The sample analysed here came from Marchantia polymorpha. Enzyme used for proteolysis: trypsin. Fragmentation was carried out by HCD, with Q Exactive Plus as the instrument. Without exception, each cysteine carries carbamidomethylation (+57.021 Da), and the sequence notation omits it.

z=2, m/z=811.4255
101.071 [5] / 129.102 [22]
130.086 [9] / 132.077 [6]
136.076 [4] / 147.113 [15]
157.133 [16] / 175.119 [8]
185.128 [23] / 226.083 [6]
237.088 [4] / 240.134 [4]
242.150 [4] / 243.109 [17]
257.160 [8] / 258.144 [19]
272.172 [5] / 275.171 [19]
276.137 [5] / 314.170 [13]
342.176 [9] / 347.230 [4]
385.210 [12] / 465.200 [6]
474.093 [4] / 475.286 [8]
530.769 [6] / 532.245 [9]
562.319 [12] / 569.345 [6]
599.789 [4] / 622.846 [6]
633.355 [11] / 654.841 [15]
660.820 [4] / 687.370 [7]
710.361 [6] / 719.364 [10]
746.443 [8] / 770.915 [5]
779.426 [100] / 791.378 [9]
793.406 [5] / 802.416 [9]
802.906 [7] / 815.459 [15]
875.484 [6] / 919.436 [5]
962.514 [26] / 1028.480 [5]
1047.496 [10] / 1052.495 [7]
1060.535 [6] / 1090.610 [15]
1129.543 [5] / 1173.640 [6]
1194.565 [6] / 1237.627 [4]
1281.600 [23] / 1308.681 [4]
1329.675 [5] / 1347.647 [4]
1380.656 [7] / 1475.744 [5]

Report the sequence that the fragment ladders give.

Since the precursor at m/z 811.4255 has charge 2+, its neutral mass is 1620.836 Da.

y series, C-terminal residue first, counted from water plus a proton (19.018):
y1 147.113: +128.095 = K
y2 275.171: +128.058 = Q
y4 475.286: +200.115 = possibly L/I + S, or T + V (order not shown)
y5 562.319: +87.033 = S
y6 633.355: +71.036 = A
y7 746.443: +113.088 = L/I
y8 875.484: +129.041 = E
y9 962.514: +87.030 = S
y10 1090.610: +128.096 = K
y12 1308.681: +218.071 = possibly A + M(+15.99), or M + S (order not shown)
What is left from the last y ion to MH+: 313.16 = a gap (residues unknown)

Reading the b ions from the N-terminus, with a proton (1.007) as the start:
b2 185.128: +184.121 = possibly A + L/I (order not shown)
b3 314.170: +129.042 = E
b4 385.210: +71.040 = A
b5 532.245: +147.035 = M(+15.99)
b ion 1060.535: +528.290 = a gap (residues unknown)
b ion 1475.744: +415.209 = a gap (residues unknown)
Taking water and the last b ion from MH+ leaves 128.09 = K

Result: [gap 184.121]EAM[Oxidation]KSELAS[gap 200.115]QK, incomplete where a mass is shown. L stands for leucine or isoleucine, which have the same mass.

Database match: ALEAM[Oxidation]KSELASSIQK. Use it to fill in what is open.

Gap 184.121 -> AL (184.121)
Gap 200.115 -> SI (200.116)
Its calculated mass is 1620.839 Da, and the precursor gives 1620.836.

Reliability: 99%
Assigned peaks: 147.113 (y1), 275.171 (y2), 475.286 (y4), 562.319 (y5), 633.355 (y6), 746.443 (y7), 875.484 (y8), 962.514 (y9), 1090.610 (y10), 1308.681 (y12), 654.841 (y12^2+), 719.364 (y13^2+), 185.128 (b2), 314.170 (b3), 385.210 (b4), 532.245 (b5), 1060.535 (b10), 530.769 (b10^2+), 1475.744 (b14), 129.102 (y1-H2O), 130.086 (y1-NH3), 257.160 (y2-H2O), 258.144 (y2-NH3), 1173.640 (y11-CH4SO), 622.846 (y12-CH4SO^2+), 687.370 (y13-CH4SO^2+), 710.361 (y13-H2O^2+), 1129.543 (b11-H2O), 1329.675 (b13-H2O), 157.133 (a2), 779.426 (parent-CH4SO^2+), 802.416 (parent-H2O^2+), 802.906 (parent-NH3^2+), 242.150 (int(IQ)), 276.137 (int(M[Oxidation]K)), 101.071 (immonium Q)
Looks chimeric with: NQVSFQQYNNQPR/2 at m/z 811.89, with 175.119 (y1), 243.109 (b2), 272.172 (y2), 342.176 (b3), 791.378 (y6), 919.436 (y7), 1047.496 (y8), 1194.565 (y9), 1281.600 (y10), 1380.656 (y11)